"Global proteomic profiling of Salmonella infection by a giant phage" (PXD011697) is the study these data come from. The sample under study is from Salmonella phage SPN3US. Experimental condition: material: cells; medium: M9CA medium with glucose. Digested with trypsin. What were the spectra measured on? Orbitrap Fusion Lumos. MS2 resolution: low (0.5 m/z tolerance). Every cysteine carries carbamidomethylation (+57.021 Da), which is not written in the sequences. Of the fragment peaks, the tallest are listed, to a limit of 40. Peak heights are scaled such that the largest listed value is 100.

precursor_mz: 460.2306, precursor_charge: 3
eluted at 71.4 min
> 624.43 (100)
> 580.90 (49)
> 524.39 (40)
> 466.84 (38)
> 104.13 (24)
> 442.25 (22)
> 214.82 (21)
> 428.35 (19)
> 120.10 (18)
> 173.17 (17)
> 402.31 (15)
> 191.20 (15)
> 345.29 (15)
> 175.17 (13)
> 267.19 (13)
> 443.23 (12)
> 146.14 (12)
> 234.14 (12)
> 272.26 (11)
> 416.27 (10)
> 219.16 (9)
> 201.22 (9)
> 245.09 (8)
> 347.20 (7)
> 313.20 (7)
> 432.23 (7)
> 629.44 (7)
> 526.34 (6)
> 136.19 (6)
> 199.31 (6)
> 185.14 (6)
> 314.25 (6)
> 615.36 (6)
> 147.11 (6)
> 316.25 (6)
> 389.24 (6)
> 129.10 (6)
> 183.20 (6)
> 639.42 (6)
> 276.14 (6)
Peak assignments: 175.17: y1; 272.26: y2; 428.35: y3; 214.82: y3²⁺; 402.31: y6²⁺; 466.84: y7²⁺; 524.39: y8²⁺; 580.90: y9²⁺; 624.43: y10²⁺; 219.16: b2; 526.34: y4-NH3; 639.42: y5-NH3; 201.22: b2-H2O; 191.20: a2; 104.13: imm(M); 120.10: imm(F)
Possible sequences: {"MSIDEFLDRPR": "99%"}
Modifications: none | Molecular formula: C59H95N17O19S | Error: -0.8 ppm | Cleavages seen: 8 of 10 | Source protein: Uncharacterized protein (SPN3US_0040, G5DED3) | Taxon: Salmonella phage | Observed mass: 1377.670 Da